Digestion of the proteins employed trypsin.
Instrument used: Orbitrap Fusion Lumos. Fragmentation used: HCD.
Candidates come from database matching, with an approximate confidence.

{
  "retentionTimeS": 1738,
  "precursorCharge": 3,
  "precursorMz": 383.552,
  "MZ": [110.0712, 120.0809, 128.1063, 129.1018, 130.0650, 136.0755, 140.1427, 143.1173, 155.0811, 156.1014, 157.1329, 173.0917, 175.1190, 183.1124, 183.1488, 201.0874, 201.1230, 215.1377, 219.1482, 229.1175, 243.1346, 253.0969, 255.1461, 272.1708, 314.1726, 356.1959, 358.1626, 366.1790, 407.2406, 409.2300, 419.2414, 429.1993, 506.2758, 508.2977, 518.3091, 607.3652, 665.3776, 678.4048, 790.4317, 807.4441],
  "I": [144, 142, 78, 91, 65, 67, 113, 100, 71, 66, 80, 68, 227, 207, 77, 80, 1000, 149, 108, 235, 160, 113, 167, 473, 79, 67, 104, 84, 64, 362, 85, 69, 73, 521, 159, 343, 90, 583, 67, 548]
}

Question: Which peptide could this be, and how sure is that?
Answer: LDIEAVVHPR
Match confidence: 99%

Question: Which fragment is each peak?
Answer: 175.1190: y1; 272.1708: y2; 409.2300: y3; 508.2977: y4; 607.3652: y5; 678.4048: y6; 807.4441: y7; 229.1175: b2; 255.1461: y2-NH3; 201.1230: a2; 173.0917: int. EA-CO; 201.0874: int. EA; 215.1377: int. IE-CO; 243.1346: int. IE; 314.1726: int. IEA; 358.1626: int. DIE; 407.2406: int. AVVH; 429.1993: int. DIEA; 110.0712: Imm-H

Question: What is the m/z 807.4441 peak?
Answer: The m/z 807.4441 peak is y7, meaning the last 7 residues (EAVVHPR), charge 1+.

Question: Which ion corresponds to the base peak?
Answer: The identity of the m/z 201.1230 peak is a2: the first 2 residues (LD), charge 1+, minus CO.